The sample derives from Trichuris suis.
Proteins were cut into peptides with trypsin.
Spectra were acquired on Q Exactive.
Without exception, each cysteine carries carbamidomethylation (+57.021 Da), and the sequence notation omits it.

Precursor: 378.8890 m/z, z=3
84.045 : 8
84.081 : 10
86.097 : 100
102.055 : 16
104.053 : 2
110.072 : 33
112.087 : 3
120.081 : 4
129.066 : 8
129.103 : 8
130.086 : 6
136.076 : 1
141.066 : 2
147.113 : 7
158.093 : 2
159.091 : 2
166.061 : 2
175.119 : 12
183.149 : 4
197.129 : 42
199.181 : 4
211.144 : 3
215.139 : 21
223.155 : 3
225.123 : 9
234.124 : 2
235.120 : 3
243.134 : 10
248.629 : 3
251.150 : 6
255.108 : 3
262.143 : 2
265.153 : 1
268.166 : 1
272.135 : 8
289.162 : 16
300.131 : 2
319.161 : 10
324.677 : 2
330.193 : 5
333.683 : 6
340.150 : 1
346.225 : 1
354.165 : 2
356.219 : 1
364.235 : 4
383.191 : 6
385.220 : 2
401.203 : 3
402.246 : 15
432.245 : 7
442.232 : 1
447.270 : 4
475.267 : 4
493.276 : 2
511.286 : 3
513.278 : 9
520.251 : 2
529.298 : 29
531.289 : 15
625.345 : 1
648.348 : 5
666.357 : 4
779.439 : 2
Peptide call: IELLHPLGDK - 99%
Theoretical neutral mass: 1133.6445 Da
Error: +0.6 ppm
Explained intensity: 65%
Backbone bonds with an ion: 9 of 9
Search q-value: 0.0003
Source protein: Methylmalonyl-CoA epimerase, mitochondrial (M513_05370, A0A085MTY5)
Location: 77-86
Species: Trichuris suis
Measured neutral mass: 1133.645 Da
Order taken from the database: none
Peak annotations: y1 147.11, y2 262.14, y3 319.16, y4 432.25, y5 529.30, y5++ 265.15, y6 666.36, y6++ 333.68, y7 779.44, y9++ 511.29, b2 243.13, b3 356.22, y1-H2O 129.10, y1-NH3 130.09, y6-H2O 648.35, y6-H2O++ 324.68, b2-H2O 225.12, a2 215.14, int PL-CO 183.15, int PL 211.14, int LH-CO 223.16, int HP 235.12, int LH 251.15, int PLG 268.17, int LLH 364.24, int PLGD 383.19, int ELLH 493.28, E-H2O immonium 84.05, K-NH3 immonium 84.08, L/I immonium 86.10, E immonium 102.06, H immonium 110.07